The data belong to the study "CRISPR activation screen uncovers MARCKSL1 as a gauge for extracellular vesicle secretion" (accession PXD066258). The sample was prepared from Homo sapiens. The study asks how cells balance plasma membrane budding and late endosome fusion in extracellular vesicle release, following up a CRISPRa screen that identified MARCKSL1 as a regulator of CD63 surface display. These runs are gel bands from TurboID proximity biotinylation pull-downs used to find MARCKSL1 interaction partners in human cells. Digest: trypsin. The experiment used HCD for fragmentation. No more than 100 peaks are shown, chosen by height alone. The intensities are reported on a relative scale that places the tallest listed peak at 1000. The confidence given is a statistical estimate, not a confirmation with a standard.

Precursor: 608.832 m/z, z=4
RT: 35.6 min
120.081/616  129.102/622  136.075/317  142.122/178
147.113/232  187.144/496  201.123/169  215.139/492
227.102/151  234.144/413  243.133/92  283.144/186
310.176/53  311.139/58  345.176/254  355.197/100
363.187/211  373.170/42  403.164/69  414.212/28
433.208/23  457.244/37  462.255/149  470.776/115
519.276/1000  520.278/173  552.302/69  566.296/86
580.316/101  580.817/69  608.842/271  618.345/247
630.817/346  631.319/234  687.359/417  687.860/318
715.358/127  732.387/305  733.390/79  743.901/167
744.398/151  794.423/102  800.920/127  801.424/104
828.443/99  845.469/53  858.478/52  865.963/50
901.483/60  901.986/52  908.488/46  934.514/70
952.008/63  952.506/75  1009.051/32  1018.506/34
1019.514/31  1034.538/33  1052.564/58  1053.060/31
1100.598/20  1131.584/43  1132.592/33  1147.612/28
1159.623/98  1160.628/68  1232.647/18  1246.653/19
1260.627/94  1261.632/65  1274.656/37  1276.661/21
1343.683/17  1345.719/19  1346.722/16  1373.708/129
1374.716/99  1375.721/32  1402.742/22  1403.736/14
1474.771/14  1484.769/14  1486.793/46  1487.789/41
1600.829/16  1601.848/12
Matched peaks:
m/z 147.113: y1
m/z 234.144: y2
m/z 363.187: y3
m/z 462.255: y4
m/z 519.276: y5
m/z 618.345: y6
m/z 732.387: y7
m/z 845.469: y8
m/z 215.139: b2
m/z 1345.719: b11
m/z 1474.771: b12
m/z 794.423: b13^2
m/z 129.102: y1-18
m/z 345.176: y3-18
m/z 715.358: y7-17
m/z 828.443: y8-17
m/z 470.776: y9-18^2
m/z 1343.683: y12-17
m/z 552.302: b5-17
m/z 187.144: a2
m/z 227.102: int(PE)
m/z 243.133: int(LE)
m/z 355.197: int(PEK)
m/z 373.170: int(GVES)
m/z 403.164: int(C(cam)LE)
m/z 120.081: immonium F
m/z 520.278: y5 13C
m/z 733.390: y7 13C
m/z 1346.722: b11 13C
Shortlist: {"LTPEKFDKLC(cam)LELLNVGVESK": "99%"}
Modified residues: carbamidomethylation on C10
Chemical formula: C109H182N26O34S
Monoisotopic mass: 2431.3032 Da
Bonds covered: 11 of 20
Source protein: Eukaryotic translation initiation factor 4 gamma 2 (EIF4G2, P78344)
Position in protein: 88-108
Taxon: Homo sapiens
Measured neutral mass: 2431.299 Da
Stretches of unproven order: L1-T2, P3-L11